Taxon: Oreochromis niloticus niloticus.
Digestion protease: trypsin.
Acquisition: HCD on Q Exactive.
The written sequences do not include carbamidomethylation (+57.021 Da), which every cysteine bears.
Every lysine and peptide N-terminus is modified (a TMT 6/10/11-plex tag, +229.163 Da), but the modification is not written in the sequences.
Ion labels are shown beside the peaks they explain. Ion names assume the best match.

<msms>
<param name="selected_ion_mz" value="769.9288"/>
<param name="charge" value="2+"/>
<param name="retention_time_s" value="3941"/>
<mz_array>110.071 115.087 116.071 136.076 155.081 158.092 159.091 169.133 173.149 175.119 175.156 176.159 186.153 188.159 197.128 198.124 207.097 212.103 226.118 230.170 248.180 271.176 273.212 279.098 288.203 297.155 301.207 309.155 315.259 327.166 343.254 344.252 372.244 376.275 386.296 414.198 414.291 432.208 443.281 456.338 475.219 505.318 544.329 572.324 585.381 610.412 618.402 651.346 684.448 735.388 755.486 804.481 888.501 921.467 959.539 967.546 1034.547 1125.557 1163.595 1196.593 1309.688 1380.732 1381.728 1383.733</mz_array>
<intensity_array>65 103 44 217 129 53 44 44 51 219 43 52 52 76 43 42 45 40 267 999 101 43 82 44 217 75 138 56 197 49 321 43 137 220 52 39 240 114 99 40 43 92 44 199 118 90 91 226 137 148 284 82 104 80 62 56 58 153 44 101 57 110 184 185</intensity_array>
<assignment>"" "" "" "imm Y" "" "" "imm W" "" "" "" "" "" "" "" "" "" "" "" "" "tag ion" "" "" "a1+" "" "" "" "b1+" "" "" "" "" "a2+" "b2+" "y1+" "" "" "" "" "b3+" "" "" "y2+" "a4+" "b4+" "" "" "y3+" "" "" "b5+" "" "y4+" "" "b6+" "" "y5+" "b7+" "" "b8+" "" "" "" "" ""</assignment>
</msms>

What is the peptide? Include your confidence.
AAAEYWLEK, probable, 90%

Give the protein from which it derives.
Solute carrier family 3 member 2a (LOC109195675, A0A669CG91), residues 218 to 226.

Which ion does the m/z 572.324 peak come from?
The ion observed at m/z 572.324 is b4+. It represents the first 4 residues (AAAE), charge 1+.

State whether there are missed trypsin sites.
It has none.

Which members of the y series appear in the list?
y1, y2, y3, y4 and y5.